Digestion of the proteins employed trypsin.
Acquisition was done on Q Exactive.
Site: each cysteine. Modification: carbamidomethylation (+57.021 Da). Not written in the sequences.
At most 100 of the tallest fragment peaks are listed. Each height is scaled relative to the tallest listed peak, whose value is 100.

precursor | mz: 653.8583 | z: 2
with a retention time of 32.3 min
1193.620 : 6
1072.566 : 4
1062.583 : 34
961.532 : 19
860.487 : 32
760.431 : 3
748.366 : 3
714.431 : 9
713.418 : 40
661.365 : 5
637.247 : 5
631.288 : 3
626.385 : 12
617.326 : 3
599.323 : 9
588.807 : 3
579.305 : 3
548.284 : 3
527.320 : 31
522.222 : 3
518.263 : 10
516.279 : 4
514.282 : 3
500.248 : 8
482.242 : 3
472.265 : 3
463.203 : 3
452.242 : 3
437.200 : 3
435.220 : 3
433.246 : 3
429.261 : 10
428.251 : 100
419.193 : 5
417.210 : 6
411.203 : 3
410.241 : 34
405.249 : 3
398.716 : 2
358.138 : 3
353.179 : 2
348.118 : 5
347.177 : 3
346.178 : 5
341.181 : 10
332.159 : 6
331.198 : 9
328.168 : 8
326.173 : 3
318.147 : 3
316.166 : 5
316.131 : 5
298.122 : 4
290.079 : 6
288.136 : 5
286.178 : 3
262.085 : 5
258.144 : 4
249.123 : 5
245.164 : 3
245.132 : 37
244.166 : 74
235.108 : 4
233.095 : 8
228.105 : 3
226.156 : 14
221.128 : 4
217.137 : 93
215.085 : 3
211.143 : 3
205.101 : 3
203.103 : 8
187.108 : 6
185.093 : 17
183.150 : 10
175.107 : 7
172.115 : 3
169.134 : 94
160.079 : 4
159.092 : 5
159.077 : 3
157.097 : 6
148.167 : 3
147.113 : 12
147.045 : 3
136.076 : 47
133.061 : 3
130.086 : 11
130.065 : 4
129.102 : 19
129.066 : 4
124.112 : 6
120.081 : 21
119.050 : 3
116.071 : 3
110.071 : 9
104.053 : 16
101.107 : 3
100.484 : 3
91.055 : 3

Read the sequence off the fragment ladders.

In neutral form, the 2+ precursor at m/z 653.8583 has a mass of 1305.702 Da.

y ladder as read from the C-terminus, with water plus a proton (19.018) as the base:
y1 147.113: +128.095 = K
y2 244.166: +97.053 = P
y3 331.198: +87.032 = S
y4 428.251: +97.053 = P
y5 527.320: +99.069 = V
y6 626.385: +99.065 = V
y7 713.418: +87.033 = S
y8 860.487: +147.069 = F
y9 961.532: +101.045 = T
y10 1062.583: +101.051 = T
y11 1193.620: +131.037 = M
Remainder from the last y ion to MH+: 113.09 = L/I

The b ions, taken from the N-terminus, build up from a proton (1.007):
b2 245.132: +244.125 = a gap, perhaps F + P, or L/I + M
b3 346.178: +101.046 = T

This spectrum was matched to IMTTFSVVPSPK, which has a computed mass of 1305.700 Da. These steps cannot tell L from I.

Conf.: near certain, 99%
Marked peaks: 147.113 (y1+); 244.166 (y2+); 331.198 (y3+); 428.251 (y4+); 527.320 (y5+); 626.385 (y6+); 713.418 (y7+); 860.487 (y8+); 961.532 (y9+); 1062.583 (y10+); 1193.620 (y11+); 245.132 (b2+); 346.178 (b3+); 129.102 (y1-H2O+); 130.086 (y1-NH3+); 226.156 (y2-H2O+); 410.241 (y4-H2O+); 472.265 (y9-H2O++); 588.807 (y11-NH3++); 328.168 (b3-H2O+); 217.137 (a2+); 157.097 (int(PS-CO)); 175.107 (int(TT-CO)); 185.093 (int(PS)); 187.108 (int(SV)); 203.103 (int(TT)); 205.101 (int(MT-CO)); 215.085 (int(MT-H2O)); 221.128 (int(TF-CO)); 233.095 (int(MT)); 235.108 (int(FS)); 249.123 (int(TF)); 286.178 (int(SVV)); 433.246 (int(FSVV)); 437.200 (int(TTFS)); 101.107 (imm. K); 104.053 (imm. M); 120.081 (imm. F)